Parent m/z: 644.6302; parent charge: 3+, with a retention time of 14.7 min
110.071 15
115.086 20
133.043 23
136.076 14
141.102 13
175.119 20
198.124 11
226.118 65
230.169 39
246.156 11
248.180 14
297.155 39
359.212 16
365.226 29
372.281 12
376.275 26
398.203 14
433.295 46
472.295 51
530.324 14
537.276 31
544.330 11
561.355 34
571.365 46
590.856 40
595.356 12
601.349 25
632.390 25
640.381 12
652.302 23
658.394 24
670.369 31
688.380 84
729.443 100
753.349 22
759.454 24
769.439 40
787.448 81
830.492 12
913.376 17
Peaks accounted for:
* 133.043 = C(cam) immonium
* 136.076 = Y immonium
* 175.119 = y1
* 230.169 = intact tag
* 246.156 = y2
* 359.212 = b1
* 472.295 = b2
* 537.276 = y4
* 571.365 = b3
* 640.381 = b4-18
* 652.302 = y5
* 658.394 = b4
* 753.349 = y6
* 913.376 = y7
Peptide call: [TMT6plex]-ELVSC[Carbamidomethyl]SNC[Carbamidomethyl]TDYQAR [0.99]
Formula: C75[13C]4H127N22[15N]O29S2
Error: -1.5 ppm
Share of listed intensity explained: 30%
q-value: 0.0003
Order taken from the database: C5-N7, Y11-Q12

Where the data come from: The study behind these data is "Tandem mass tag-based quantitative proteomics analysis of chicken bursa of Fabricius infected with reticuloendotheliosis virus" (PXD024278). This one is from Gallus gallus. Recorded for this sample: strain: specific-pathogen-free chicken; material: bursa of Fabricius; fraction: 5. Protein cleavage by trypsin. MS instrument: Q Exactive Plus | fragmentation: HCD.